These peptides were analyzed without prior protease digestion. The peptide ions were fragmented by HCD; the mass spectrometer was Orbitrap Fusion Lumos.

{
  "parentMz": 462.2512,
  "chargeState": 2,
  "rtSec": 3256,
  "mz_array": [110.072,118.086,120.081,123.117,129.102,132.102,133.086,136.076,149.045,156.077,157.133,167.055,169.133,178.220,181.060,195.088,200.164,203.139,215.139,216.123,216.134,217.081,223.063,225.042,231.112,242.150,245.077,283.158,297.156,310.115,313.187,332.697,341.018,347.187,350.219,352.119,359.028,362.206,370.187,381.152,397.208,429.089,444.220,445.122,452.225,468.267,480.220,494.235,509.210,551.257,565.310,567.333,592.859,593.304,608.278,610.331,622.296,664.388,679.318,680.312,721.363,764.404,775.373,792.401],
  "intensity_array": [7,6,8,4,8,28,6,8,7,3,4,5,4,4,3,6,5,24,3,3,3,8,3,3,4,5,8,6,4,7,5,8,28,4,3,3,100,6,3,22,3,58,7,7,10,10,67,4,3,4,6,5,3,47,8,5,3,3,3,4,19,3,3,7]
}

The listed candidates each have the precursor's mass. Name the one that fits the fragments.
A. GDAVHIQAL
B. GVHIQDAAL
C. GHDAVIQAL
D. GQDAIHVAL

Select C (GHDAVIQAL). Per candidate, the matched b and y ions number 7 for A, 4 for B, 10 for C and 5 for D.

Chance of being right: 99%
Annotated peaks: {"y1": 132.102, "y2": 203.139, "b2": 195.088, "b3": 310.115, "b4": 381.152, "b5": 480.220, "b6": 593.304, "b6 2+": 297.156, "b7": 721.363, "b8": 792.401, "y3-H2O": 313.187, "b8-NH3": 775.373, "a5": 452.225, "a6": 565.310, "a8": 764.404, "Imm-H": 110.072}